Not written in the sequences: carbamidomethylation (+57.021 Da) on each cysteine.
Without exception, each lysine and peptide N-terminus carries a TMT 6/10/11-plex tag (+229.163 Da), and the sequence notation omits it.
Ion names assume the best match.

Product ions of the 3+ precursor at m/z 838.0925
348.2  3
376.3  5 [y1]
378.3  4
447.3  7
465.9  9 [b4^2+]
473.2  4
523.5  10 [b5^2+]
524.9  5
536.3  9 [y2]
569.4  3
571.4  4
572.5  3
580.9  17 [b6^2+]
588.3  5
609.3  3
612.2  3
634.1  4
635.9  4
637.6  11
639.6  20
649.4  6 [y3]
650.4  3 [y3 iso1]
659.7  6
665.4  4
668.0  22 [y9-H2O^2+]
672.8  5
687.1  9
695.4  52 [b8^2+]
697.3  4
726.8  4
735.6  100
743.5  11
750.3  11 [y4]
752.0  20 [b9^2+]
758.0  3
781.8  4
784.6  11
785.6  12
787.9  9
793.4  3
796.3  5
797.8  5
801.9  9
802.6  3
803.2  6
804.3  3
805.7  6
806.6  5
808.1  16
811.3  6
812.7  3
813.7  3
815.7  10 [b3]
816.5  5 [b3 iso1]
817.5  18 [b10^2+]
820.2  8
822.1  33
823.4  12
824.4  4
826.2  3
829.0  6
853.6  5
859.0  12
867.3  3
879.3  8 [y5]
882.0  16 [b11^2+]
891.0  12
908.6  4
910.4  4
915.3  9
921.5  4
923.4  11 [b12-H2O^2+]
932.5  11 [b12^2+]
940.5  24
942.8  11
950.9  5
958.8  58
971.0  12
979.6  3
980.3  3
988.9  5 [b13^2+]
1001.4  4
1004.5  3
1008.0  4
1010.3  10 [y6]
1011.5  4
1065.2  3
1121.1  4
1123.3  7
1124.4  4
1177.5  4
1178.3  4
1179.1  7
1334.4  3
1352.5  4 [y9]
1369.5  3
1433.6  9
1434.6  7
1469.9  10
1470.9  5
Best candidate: NKNDDDNDIMETLCK
How sure: 99%
Monoisotopic mass: 2511.2554 Da
Mass error: +0.1 ppm
Bond coverage: 11 of 14
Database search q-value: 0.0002
Organism: Homo sapiens
Neutral mass: 2511.256 Da
Residues the ladder does not order: N1-N3, N7-D8

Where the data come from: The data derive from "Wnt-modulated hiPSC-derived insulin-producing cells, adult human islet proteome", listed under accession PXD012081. Biological source: Homo sapiens. For digestion, trypsin was used. Instrument: Orbitrap Fusion (fragmentation by CID). The fragment scans are low resolution (about ±0.5 m/z).